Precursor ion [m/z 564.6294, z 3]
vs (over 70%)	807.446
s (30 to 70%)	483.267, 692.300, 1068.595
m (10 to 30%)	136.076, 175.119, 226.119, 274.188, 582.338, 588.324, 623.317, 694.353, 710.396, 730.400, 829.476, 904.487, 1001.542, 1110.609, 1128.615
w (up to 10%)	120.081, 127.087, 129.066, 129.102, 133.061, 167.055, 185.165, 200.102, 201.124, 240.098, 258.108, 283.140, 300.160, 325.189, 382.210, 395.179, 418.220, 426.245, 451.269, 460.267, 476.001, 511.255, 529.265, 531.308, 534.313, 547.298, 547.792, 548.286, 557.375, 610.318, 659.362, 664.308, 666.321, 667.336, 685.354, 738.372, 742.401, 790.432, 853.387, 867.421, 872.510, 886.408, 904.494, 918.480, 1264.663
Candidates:
- QAIDTVGAEPQVGPGPR [0.99]
Chemical formula: C72H118N22O25
Monoisotopic mass: 1690.8638 Da
Precursor error: +1.5 ppm
Intensity explained: 39%
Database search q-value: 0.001
Explained peaks:
y1	175.119
y4	426.245
y5	483.267
y6	582.338
y7	710.396
y8	807.446
y13	1264.663
b2	200.102
b5	529.265
b7	685.354
y8-NH3	790.432
y9-H2O	918.480
b5-H2O	511.255
b6-H2O	610.318
b7-H2O	667.336
b8-H2O	738.372
b9-H2O	867.421
int GAE-H2O	240.098
int GAE	258.108
int PQV	325.189
int PQVG	382.210

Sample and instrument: Species: Pseudomonas aeruginosa BWHPSA046. Conditions of this sample: strain: PAO1; material: total cell lysate; extract: streptavidin enrichment of desthiobiotin-clicked proteins. Protease used: trypsin. Acquisition instrument: Q Exactive Plus. Fragments with a clear isotope pattern were recalculated as singly charged ions.